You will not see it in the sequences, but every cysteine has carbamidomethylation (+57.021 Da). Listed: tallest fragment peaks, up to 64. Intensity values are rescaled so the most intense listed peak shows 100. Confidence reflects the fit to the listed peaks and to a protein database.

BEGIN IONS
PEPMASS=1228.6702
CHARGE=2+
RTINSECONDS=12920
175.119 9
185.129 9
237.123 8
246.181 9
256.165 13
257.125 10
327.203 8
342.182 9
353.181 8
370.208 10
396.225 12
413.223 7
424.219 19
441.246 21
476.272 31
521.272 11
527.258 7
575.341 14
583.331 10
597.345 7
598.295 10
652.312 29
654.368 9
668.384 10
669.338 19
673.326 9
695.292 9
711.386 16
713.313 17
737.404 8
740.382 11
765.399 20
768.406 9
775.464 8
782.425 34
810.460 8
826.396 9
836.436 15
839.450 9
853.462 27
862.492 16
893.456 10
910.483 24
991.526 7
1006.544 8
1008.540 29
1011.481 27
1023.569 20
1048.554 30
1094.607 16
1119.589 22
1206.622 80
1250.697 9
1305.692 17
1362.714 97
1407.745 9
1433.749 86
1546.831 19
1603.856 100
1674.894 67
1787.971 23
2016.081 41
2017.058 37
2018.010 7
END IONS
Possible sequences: {"LAAANPMLAGLAGVSAGESSLVTEVK": 0.90}
Modifications: none
Precursor error: +10.8 ppm
Share of listed intensity explained: 79%
Backbone bonds with an ion: 20 of 25
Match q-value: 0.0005
Identified fragments: 185.129 [b2], 246.181 [y2], 256.165 [b3], 257.125 [int. AAN], 327.203 [b4], 413.223 [int. PMLA], 424.219 [b5-NH3], 441.246 [b5], 476.272 [y4], 521.272 [b6-NH3], 575.341 [y5], 583.331 [int. PMLAGL], 652.312 [b7-NH3], 669.338 [b7], 765.399 [b8-NH3], 775.464 [y7], 782.425 [b8], 836.436 [b9-NH3], 853.462 [b9], 862.492 [y8], 893.456 [b10-NH3], 910.483 [b10], 991.526 [y9], 1006.544 [b11-NH3], 1008.540 [y21(2+)], 1023.569 [b11], 1048.554 [y10], 1094.607 [b12], 1119.589 [y11], 1206.622 [y12], 1250.697 [b14], 1305.692 [y13], 1362.714 [y14], 1433.749 [y15], 1546.831 [y16], 1603.856 [y17], 1674.894 [y18], 1787.971 [y19], 2016.081 [y21]

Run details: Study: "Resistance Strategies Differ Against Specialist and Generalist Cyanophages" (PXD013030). Experimental condition: organism: Synechococcus; treatment: cyanophage infection. The digesting enzyme was trypsin. Instrument used: Q Exactive. Fragmentation used: HCD.